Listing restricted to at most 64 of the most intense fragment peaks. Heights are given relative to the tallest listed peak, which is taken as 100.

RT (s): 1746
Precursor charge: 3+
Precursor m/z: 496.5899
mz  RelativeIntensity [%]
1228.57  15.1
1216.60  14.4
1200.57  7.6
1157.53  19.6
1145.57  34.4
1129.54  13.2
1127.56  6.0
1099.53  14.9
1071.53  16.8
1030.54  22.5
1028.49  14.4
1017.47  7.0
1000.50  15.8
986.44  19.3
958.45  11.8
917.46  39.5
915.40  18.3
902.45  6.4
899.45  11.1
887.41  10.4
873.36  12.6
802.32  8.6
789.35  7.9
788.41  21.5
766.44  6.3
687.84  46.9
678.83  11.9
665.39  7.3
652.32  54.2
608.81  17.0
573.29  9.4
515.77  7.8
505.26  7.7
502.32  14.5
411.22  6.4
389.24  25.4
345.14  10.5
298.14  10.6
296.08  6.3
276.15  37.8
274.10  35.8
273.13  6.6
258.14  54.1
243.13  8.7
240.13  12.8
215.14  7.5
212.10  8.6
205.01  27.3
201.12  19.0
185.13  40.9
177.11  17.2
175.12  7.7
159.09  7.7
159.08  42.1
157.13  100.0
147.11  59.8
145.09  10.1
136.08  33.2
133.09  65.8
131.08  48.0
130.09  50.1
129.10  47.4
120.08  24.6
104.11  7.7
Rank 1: LASADIETYLLEK and a sodium ion in place of a proton (+21.982 Da), position not fixed by the fragments - 90%
Precursor neutral mass: 1486.748 Da
Peak identities:
129.10: y(1)-H2O
130.09: y(1)-NH3
131.08: internal AS-CO
136.08: Imm-Y
147.11: y(1)
157.13: a(2)
159.08: internal AS
185.13: b(2)
215.14: internal LE-CO
243.13: internal LE
258.14: y(2)-H2O
274.10: internal SAD
276.15: y(2)
345.14: internal ASAD
389.24: y(3)
502.32: y(4)
515.77: y(8)²⁺
573.29: y(9)²⁺
608.81: y(10)²⁺
652.32: y(11)²⁺
665.39: y(5)
678.83: y(12)-H2O²⁺
687.84: y(12)²⁺
766.44: y(6)
899.45: y(7)-H2O
917.46: y(7)
958.45: a(9)
986.44: b(9)
1030.54: y(8)
1071.53: a(10)
1099.53: b(10)
1127.56: y(9)-H2O
1145.57: y(9)
1216.60: y(10)

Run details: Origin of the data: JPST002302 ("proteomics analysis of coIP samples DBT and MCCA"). Species sampled: Mus musculus. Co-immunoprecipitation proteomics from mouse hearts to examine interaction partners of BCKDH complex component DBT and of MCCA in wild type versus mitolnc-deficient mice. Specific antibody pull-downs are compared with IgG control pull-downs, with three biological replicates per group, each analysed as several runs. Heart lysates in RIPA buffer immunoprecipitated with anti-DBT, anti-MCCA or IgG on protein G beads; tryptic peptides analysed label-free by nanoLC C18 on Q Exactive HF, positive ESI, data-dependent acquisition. Experimental condition: genotype: wild type; treatment: anti-MCCA antibody pull-down. Protein cleavage by trypsin. Precursor fragmentation: HCD.